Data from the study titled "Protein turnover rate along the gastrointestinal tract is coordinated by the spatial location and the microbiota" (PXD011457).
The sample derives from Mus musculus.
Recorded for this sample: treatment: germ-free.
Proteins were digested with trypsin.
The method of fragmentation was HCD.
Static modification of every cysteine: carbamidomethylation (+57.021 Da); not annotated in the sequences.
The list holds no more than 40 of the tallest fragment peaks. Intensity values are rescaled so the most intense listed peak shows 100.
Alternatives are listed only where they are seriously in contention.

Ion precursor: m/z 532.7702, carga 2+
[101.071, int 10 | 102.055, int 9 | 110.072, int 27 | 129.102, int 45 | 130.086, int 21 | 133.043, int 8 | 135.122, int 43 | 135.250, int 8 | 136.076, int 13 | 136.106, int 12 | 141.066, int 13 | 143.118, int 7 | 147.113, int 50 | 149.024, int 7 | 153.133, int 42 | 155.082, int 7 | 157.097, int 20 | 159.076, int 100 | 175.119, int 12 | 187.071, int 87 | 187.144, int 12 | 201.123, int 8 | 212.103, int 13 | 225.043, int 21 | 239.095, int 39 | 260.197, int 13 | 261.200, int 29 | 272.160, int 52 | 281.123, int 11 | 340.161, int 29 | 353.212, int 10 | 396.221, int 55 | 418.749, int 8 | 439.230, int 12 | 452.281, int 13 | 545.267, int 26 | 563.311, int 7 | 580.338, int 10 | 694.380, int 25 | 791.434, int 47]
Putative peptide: DASPNQVAEK[+6.0201]
Est. probability: 99%
Could also be: none
Formula: C37[13C]6H71N13O18
Precursor error: +1.6 ppm
Share of listed intensity explained: 53%
Backbone bonds with an ion: 7 of 9
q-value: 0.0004
Protein match: ER membrane protein complex subunit 8 (Emc8, O70378)
Residues the ladder does not order: D1-A2, A8-E9
Identified fragments:
ion	m/z
a2	159.08
b2	187.07
y7^2+	396.22
y7	791.43
y1-H2O	135.12
y1	153.13
internal-PNQ	340.16
y6	694.38
internal-PN	212.10
y4	452.28
y1-NH3	136.11
internal-PNQV	439.23
y5	580.34
y3	353.21
Q immonium	101.07
E immonium	102.06
y5-NH3	563.31